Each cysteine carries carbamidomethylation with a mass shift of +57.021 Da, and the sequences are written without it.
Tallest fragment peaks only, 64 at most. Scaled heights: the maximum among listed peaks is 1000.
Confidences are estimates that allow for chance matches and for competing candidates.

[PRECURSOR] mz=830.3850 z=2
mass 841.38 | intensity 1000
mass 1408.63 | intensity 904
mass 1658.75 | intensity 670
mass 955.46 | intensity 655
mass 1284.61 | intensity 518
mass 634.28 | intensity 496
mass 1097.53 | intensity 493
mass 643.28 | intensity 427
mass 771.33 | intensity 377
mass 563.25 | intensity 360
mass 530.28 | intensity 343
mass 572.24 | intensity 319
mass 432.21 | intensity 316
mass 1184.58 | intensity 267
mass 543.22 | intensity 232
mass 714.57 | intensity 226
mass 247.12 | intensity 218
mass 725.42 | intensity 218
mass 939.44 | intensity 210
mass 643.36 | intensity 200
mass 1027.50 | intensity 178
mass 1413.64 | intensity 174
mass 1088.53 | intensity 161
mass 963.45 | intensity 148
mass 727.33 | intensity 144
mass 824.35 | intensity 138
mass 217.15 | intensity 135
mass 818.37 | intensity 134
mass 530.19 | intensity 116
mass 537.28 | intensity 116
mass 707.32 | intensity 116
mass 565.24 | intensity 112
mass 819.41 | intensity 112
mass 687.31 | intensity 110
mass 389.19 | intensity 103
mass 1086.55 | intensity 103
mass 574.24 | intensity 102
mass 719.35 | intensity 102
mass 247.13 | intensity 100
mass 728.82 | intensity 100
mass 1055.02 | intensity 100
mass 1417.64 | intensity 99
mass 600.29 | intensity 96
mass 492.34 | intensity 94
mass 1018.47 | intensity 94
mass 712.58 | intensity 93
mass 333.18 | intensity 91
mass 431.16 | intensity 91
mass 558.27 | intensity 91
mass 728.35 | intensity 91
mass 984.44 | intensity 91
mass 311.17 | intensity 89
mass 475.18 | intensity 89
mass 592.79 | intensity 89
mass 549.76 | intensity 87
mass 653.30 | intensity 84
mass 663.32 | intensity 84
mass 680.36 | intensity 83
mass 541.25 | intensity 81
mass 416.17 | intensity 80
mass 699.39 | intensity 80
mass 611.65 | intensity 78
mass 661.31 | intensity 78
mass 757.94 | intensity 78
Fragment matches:
mz,ion
247.13,y2
432.21,y4
563.25,y5
634.28,y6
1088.53,y11
572.24,b5
643.28,b6
771.33,b7
955.46,b9
1097.53,b11
1413.64,b14
687.31,y7-H2O
824.35,b8-H2O
543.22,int. PDMAQ
Interpretation: LDPDMAQAIAAMGQVE (0.99)
Mods: none | Theoretical neutral mass: 1658.7644 Da | Mass error: -5.4 ppm | Intensity explained: 33% | Bond coverage: 8 of 15 | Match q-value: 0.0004 | Precursor neutral mass: 1658.755 Da | Stretches of unproven order: L1-M5, A8-I9, G13-Q14, V15-E16

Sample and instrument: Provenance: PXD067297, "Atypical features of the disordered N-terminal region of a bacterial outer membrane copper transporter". The analysed material came from Caulobacter vibrioides NA1000. Periplasmic/OM extraction with Zwittergent, FASP digestion with trypsin or trypsin/Glu-C, nanoElute C18 column, timsTOF Pro PASEF, Mascot search. Sample details: strain: NA1000; medium: PYE. For digestion, trypsin was used. Instrument of acquisition: timsTOF Pro.